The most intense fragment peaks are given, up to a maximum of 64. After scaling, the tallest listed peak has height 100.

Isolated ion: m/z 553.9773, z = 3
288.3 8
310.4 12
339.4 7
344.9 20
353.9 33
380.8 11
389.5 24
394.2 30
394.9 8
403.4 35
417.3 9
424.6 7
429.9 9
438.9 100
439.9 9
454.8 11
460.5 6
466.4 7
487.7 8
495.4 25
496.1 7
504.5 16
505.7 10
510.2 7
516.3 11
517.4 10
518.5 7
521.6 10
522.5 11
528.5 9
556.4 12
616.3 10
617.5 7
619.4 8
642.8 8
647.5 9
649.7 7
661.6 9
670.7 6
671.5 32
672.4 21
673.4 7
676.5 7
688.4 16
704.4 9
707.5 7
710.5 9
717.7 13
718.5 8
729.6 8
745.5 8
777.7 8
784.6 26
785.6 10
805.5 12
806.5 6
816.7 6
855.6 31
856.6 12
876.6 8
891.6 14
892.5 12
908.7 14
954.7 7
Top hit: RPLHDSVALDPLQAK [0.99]
Elemental formula: C73H122N22O22; Taxon: Mus musculus
Matched peaks:
288.3 8 ?
310.4 12 b5++
339.4 7 a3+
344.9 20 ?
353.9 33 b6++
380.8 11 ?
389.5 24 ?
394.2 30 ?
394.9 8 ?
403.4 35 b7++
417.3 9 ?
424.6 7 ?
429.9 9 b8-H2O++
438.9 100 b8++
439.9 9 ?
454.8 11 ?
460.5 6 ?
466.4 7 ?
487.7 8 ?
495.4 25 b9++
496.1 7 ?
504.5 16 b4+
505.7 10 ?
510.2 7 ?
516.3 11 ?
517.4 10 ?
518.5 7 ?
521.6 10 y10++
522.5 11 ?
528.5 9 ?
556.4 12 y5+
616.3 10 ?
617.5 7 ?
619.4 8 b5+
642.8 8 ?
647.5 9 y12++
649.7 7 ?
661.6 9 ?
670.7 6 ?
671.5 32 y6+
672.4 21 ?
673.4 7 ?
676.5 7 ?
688.4 16 ?
704.4 9 ?
707.5 7 ?
710.5 9 ?
717.7 13 ?
718.5 8 ?
729.6 8 ?
745.5 8 ?
777.7 8 ?
784.6 26 y7+
785.6 10 y7+ isotope
805.5 12 b7+
806.5 6 b7+ isotope
816.7 6 ?
855.6 31 y8+
856.6 12 y8+ isotope
876.6 8 b8+
891.6 14 ?
892.5 12 ?
908.7 14 ?
954.7 7 y9+

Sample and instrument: Species of origin: Mus musculus. Sample details: material: SHH medulloblastoma tumor; health: SHH medulloblastoma; extract: Flag/HA tandem affinity purification, on-bead trypsin digest. The peptides come from proteins digested with trypsin. Setup: LTQ Orbitrap Velos, CID. Fragment m/z values are accurate only to about 0.5.